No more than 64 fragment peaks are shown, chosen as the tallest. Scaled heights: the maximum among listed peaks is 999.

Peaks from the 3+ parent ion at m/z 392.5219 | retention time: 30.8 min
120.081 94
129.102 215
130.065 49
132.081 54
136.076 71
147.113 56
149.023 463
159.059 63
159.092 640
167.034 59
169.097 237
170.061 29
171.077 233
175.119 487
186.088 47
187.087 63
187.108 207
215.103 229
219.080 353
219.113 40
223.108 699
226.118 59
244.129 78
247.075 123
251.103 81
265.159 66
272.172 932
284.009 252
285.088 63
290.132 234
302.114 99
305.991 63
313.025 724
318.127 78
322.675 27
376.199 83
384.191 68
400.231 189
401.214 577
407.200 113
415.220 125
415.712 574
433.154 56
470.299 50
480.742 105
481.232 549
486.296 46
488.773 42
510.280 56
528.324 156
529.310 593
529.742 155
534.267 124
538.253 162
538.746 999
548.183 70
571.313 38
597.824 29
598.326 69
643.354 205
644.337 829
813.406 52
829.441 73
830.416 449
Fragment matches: 159.092: W immonium; 175.119: y(1); 187.108: a(2); 215.103: b(2); 219.080: int DM-CO; 244.129: int DK; 247.075: int DM; 265.159: y(4)^2+; 290.132: int MW-CO; 302.114: int WD; 318.127: int MW; 322.675: y(5)^2+; 384.191: y(3)-NH3; 401.214: y(3); 407.200: y(6)-NH3^2+; 415.712: y(6)^2+; 433.154: int DMW; 481.232: y(7)^2+; 529.310: y(4); 529.742: y(8)-H2O^2+; 538.746: y(8)^2+; 548.183: int DMWD; 644.337: y(5); 830.416: y(6)
First choice: VDMWDKPQ(deam)R
Probability correct: 99%
PTMs: deamidation on Q8
Elemental formula: C51H78N14O16S
Monoisotopic mass: 1174.5441 Da
Precursor error: -0.2 ppm
Cleavages seen: 7 of 8
From protein: Melanoma-associated antigen E2 (MAGEE2, Q8TD90)
Residues: 206-214
Organism: Homo sapiens
Observed mass: 1174.544 Da
Stretches of unproven order: P7-Q8

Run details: The specimen is from Homo sapiens. The proteins had been digested by trypsin. The fragmentation method was HCD.